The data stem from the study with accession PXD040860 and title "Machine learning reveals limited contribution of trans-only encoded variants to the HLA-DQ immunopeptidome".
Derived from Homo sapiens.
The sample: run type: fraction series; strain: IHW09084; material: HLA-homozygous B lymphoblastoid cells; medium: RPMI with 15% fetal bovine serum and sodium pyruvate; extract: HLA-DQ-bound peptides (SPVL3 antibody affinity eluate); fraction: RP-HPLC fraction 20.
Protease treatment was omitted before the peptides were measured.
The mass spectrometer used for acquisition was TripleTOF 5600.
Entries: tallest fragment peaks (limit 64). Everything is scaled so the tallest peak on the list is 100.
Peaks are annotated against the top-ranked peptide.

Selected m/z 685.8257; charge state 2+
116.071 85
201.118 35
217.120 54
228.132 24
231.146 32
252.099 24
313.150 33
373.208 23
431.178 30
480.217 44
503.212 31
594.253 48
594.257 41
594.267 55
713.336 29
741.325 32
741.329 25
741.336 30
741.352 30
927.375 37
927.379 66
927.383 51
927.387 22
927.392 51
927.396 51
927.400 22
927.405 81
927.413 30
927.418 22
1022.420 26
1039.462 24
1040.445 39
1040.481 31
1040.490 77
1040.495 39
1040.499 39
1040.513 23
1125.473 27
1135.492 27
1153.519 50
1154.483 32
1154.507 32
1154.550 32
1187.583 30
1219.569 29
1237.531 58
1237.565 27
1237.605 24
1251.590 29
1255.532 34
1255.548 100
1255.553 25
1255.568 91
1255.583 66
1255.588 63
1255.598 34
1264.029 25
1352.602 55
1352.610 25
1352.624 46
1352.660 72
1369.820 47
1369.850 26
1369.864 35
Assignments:
116.07	y1+ +P
217.12	y2+ +T
1255.60	y11+
480.22	b4+
594.27	b5+ +N
741.33	b6+ +F
927.40	b8+ +AD
1040.48	b9+ +L
1154.51	b10+ +N
1255.57	b11+ +T
313.15	y3-H2O+
1237.61	y11-H2O+
1237.57	b11-H2O+
713.34	a6+
Peptide call: DLNHNFADLNTP
Confidence in the match: 0.99
Alternatives: none
Mods: none | Error: +7.7 ppm | Share of listed intensity explained: 24% | Bond coverage: 8 of 11 | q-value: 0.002 | Species: Homo sapiens | Precursor neutral mass: 1369.637 Da | Residues whose order the peaks leave open: L2-H4, A7-D8